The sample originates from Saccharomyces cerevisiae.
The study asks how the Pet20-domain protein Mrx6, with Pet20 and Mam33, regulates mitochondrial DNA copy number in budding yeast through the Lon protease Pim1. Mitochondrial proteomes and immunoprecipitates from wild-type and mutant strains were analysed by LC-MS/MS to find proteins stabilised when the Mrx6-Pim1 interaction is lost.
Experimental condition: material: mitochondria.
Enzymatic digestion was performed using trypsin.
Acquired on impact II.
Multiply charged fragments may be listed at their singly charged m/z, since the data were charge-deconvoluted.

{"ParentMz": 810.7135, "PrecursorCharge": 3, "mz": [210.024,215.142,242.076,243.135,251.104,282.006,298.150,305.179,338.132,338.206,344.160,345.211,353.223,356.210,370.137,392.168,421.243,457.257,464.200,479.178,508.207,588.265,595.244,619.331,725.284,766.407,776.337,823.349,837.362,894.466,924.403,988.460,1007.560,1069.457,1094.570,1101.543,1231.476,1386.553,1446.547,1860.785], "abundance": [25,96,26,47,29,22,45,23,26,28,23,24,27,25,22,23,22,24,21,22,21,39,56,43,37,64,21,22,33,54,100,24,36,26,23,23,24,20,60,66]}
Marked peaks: 464.200: y4, 595.244: y5 +M, 837.362: y7 +LE, 924.403: y8 +S, 1860.785: y17, 243.135: b2 +EL, 1069.457: y9-H2O, 338.206: b3-H2O, 215.142: a2
Call: ELLTLSEKGDAADYSLEMDDSK (90%)
Elemental formula: C102H164N24O42S | Theoretical neutral mass: 2429.1156 Da | Mass error: +1.3 ppm | Backbone bonds with an ion: 6 of 21 | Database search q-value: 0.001 | Protein: Protein PET54 (PET54, P10834) | Position in protein: 264-285 | Residues the ladder does not order: E1-L2, L3-L5, S6-Y14, L16-E17, D19-K22